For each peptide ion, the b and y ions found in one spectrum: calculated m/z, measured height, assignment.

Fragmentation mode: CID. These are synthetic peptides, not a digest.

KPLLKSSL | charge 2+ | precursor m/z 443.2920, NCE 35
132.102 1 y1+
219.134 2 y2+
226.155 4 b2+
274.176 1 y5++
290.713 1 b5++
306.166 1 y3+
330.718 1 y6++
334.229 1 b6++
339.239 2 b3+
377.745 2 b7++
379.245 21 y7++
434.261 100 y4+
452.323 6 b4+
547.345 6 y5+
580.418 4 b5+
660.429 9 y6+
667.450 1 b6+
754.482 1 b7+
757.482 43 y7+

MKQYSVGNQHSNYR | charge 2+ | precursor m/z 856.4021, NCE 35
260.143 4 b2+
338.182 6 y2+
388.201 12 b3+
452.225 10 y3+
459.712 1 y7++
488.223 3 y8++
537.757 1 y9++
539.257 40 y4+
551.265 9 b4+
587.277 1 b10++
638.297 7 b5+
662.805 5 y11++
676.316 37 y5+
687.815 1 b12++
726.834 12 y12++
737.365 23 b6+
769.346 2 b13++
790.882 14 y13++
794.387 5 b7+
804.375 19 y6+
908.429 7 b8+
918.418 16 y7+
975.439 100 y8+
1036.488 11 b9+
1074.508 35 y9+
1161.540 54 y10+
1173.547 19 b10+
1260.579 6 b11+
1324.603 36 y11+
1374.622 4 b12+
1452.661 8 y12+
1537.685 6 b13+
1580.756 1 y13+

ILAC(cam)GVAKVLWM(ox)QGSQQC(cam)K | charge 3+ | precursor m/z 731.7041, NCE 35
218.105 1 y3++
227.175 4 b2+
282.134 1 y4++
298.213 4 b3+
307.143 3 y2+
407.236 1 b8++
418.190 2 y7++
435.202 4 y3+
456.770 2 b9++
458.243 4 b4+
491.708 6 y8++
513.312 2 b10++
515.265 2 b5+
563.261 2 y4+
584.747 11 y9++
606.352 4 b11++
614.333 7 b6+
641.289 5 y10++
650.293 8 y5+
679.870 7 b12++
685.370 4 b7+
690.824 3 y11++
707.314 13 y6+
754.871 6 y12++
772.410 4 b14++
790.390 23 y13++
813.465 2 b8+
815.926 1 b15++
835.373 9 y7+
839.924 7 y14++
868.435 37 y15++
879.955 4 b16++
912.534 5 b9+
943.984 3 b17++
948.450 33 y16++
982.408 6 y8+
983.968 100 y17++
1024.000 9 b18++
1025.618 12 b10+
1040.510 6 y18++
1168.487 6 y9+
1211.697 4 b11+
1281.571 1 y10+
1358.732 1 b12+
1380.640 1 y11+
1486.791 1 b13+
1579.772 1 y13+
1630.844 1 b15+

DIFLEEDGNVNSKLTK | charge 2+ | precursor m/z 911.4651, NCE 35
361.245 11 y3+
376.187 29 b3+
452.267 1 y8++
480.777 1 y9++
489.271 18 b4+
489.340 18 y4+
538.291 2 y10++
576.372 13 y5+
602.812 4 y11++
618.313 17 b5+
667.333 13 y12++
690.414 31 y6+
723.875 37 y13++
731.346 3 b13++
747.356 15 b6+
789.483 25 y7+
797.410 97 y14++
838.412 17 b15++
853.952 54 y15++
862.383 15 b7+
903.526 33 y8+
919.404 1 b8+
960.547 100 y9+
1033.447 5 b9+
1075.574 50 y10+
1132.516 22 b10+
1204.617 56 y11+
1246.559 4 b11+
1333.591 46 b12+
1333.659 46 y12+
1446.743 14 y13+
1461.686 3 b13+
1574.770 12 b14+
1593.812 3 y14+
1675.817 8 b15+
1706.896 1 y15+

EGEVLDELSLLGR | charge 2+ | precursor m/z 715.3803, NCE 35
232.140 24 y2+
316.114 8 b3+
345.224 29 y3+
415.182 8 b4+
458.309 33 y4+
508.293 1 y9++
528.266 15 b5+
545.341 67 y5+
557.827 3 y10++
622.348 2 y11++
643.293 8 b6+
650.859 1 y12++
658.425 33 y6+
772.336 9 b7+
787.467 30 y7+
885.420 23 b8+
902.494 100 y8+
972.452 12 b9+
1015.578 68 y9+
1085.536 8 b10+
1114.647 17 y10+
1198.620 19 b11+
1243.689 1 y11+
1255.642 3 b12+
1300.711 1 y12+

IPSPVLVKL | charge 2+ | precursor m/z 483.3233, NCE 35
211.144 8 b2+
260.197 12 y2+
286.213 1 y5++
298.176 4 b3+
334.739 5 y6++
359.265 3 y3+
378.255 7 y7++
395.229 1 b4+
417.776 3 b8++
426.781 100 y8++
472.349 4 y4+
494.297 2 b5+
571.418 2 y5+
607.381 3 b6+
668.471 17 y6+
706.450 19 b7+
755.503 21 y7+
834.545 4 b8+
852.555 13 y8+

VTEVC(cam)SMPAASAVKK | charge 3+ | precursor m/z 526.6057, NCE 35
201.123 7 b2+
223.160 1 y4++
275.208 2 y2+
302.195 1 y6++
330.166 2 b3+
374.276 1 y3+
386.240 5 y8++
429.234 6 b4+
445.313 5 y4+
451.760 3 y9++
495.276 15 y10++
575.291 20 y11++
589.265 3 b5+
603.382 3 y6+
624.826 27 y12++
674.420 4 y7+
676.297 36 b6+
689.347 100 y13++
716.352 5 b14++
739.871 32 y14++
771.472 5 y8+
807.338 2 b7+
902.513 1 y9+
904.390 1 b8+
975.427 1 b9+
989.545 1 y10+
1133.497 1 b11+
1149.575 1 y11+
1248.644 1 y12+
1303.602 1 b13+

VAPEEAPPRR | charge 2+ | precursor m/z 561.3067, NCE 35
171.113 1 b2+
175.119 4 y1+
268.166 1 b3+
298.685 8 y5++
331.220 1 y2+
363.206 11 y6++
397.208 1 b4+
428.273 4 y3+
476.254 100 y8++
511.773 16 y9++
525.326 16 y4+
526.251 8 b5+
596.363 15 y5+
597.288 6 b6+
694.341 1 b7+
725.405 2 y6+
791.393 1 b8+
854.448 1 y7+
947.495 10 b9+
951.501 3 y8+
1022.538 1 y9+

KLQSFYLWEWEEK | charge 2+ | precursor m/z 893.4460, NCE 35
276.155 9 y2+
370.245 8 b3+
384.208 1 b6++
405.198 9 y3+
453.703 1 y6++
457.277 5 b4+
510.245 3 y7++
591.277 66 y4+
598.311 1 b9++
604.345 24 b5+
665.311 5 y9++
691.351 2 b10++
720.320 55 y5+
767.409 25 b6+
820.393 11 b12++
829.398 37 y12++
880.493 49 b7+
906.399 78 y6+
1019.483 69 y7+
1066.572 41 b8+
1182.547 100 y8+
1195.615 59 b9+
1329.615 46 y9+
1381.694 24 b10+
1416.647 66 y10+
1510.737 38 b11+
1544.706 42 y11+
1639.779 22 b12+
1657.790 36 y12+

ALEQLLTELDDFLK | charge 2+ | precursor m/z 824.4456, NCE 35
260.197 3 y2+
314.171 4 b3+
407.265 18 y3+
440.227 1 y7++
442.230 6 b4+
522.292 14 y4+
547.292 2 y9++
555.314 25 b5+
603.834 1 y10++
637.319 100 y5+
667.864 7 y11++
668.398 48 b6+
732.385 16 y12++
750.403 80 y6+
769.445 26 b7+
879.446 44 y7+
898.488 37 b8+
980.494 81 y8+
1011.572 48 b9+
1093.578 60 y9+
1126.599 4 b10+
1206.662 16 y10+
1241.626 17 b11+
1334.720 8 y11+
1388.694 8 b12+
1463.763 3 y12+
1501.778 15 b13+

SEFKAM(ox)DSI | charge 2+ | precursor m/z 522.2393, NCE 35
217.082 46 b2+
219.134 7 y2+
246.626 1 b4++
334.161 6 y3+
355.663 1 b6++
364.150 11 b3+
413.176 3 b7++
414.202 4 y7++
456.692 76 b8++
478.723 2 y8++
481.196 11 y4+
492.245 6 b4+
552.233 10 y5+
563.282 3 b5+
680.328 19 y6+
710.318 18 b6+
825.345 15 b7+
827.397 100 y7+
912.377 26 b8+
956.439 1 y8+

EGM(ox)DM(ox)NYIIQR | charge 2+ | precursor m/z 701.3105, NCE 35
303.178 43 y2+
334.107 1 b3+
416.262 100 y3+
449.134 1 b4+
477.247 1 y7++
529.346 55 y4+
534.761 1 y8++
596.169 2 b5+
608.278 11 y9++
636.789 2 y10++
692.409 43 y5+
710.212 1 b6+
806.452 22 y6+
873.275 5 b7+
953.487 9 y7+
986.359 11 b8+
1068.514 12 y8+
1099.443 8 b9+
1215.550 1 y9+
1227.502 5 b10+
1272.571 1 y10+

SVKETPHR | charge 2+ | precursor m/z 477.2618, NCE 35
175.119 14 y1+
187.108 3 b2+
273.150 1 b5++
312.178 2 y2+
315.203 3 b3+
320.164 1 y5++
384.212 100 y6++
390.206 1 b7++
409.231 16 y3+
433.746 5 y7++
444.245 13 b4+
510.278 28 y4+
545.293 7 b5+
639.321 43 y5+
642.346 1 b6+
767.416 25 y6+
779.405 18 b7+
866.484 1 y7+